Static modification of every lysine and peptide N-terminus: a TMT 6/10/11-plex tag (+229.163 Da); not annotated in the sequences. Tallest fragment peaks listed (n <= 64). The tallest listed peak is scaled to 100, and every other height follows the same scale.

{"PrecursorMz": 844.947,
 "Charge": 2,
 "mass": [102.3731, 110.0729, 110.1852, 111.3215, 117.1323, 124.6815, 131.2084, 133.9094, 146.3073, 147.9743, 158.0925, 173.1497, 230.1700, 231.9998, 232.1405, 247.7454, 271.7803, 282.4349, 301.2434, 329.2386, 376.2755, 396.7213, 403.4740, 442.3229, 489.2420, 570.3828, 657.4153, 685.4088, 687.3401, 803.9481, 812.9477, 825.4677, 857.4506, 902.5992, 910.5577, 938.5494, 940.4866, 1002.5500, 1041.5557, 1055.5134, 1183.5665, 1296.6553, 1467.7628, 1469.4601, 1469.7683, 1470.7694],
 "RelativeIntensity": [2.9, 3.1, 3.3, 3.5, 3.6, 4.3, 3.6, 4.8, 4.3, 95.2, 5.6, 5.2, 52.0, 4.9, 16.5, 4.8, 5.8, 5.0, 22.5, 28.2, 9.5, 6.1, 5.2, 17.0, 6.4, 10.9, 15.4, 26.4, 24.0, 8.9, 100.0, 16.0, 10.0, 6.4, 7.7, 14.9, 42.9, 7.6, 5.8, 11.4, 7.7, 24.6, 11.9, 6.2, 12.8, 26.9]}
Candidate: VLQDM(+15.99)GLPTGAEGR 99%
Modified residues: oxidation on M5
Chemical formula: C68[13C]4H122N19[15N]O24S
Calculated mass: 1687.8766 Da
Explained intensity: 64%
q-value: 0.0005
Protein match: Interleukin enhancer binding factor 3 (ILF3, A0A8C0Z167)
Position in protein: 461-474
Measured neutral mass: 1687.879 Da
Identified fragments:
y1-NH3	158.0925
tag ion	230.1700
y2	232.1405
a1	301.2434
b1	329.2386
b2	442.3229
y5	489.2420
b3	570.3828
a4	657.4153
b4	685.4088
y7	687.3401
prec-CH4SO^2+	812.9477
b6-CH4SO	825.4677
y9	857.4506
b7-CH4SO	938.5494
y10-CH4SO	940.4866
b7	1002.5500
y11-CH4SO	1055.5134
y12-CH4SO	1183.5665
y13-CH4SO	1296.6553

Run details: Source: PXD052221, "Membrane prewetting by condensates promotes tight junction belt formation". Sample from Canis lupus familiaris. Conditions of this sample: strain: MDCK-II. Protease used: trypsin. Measurements were performed with Orbitrap Fusion Lumos as the instrument.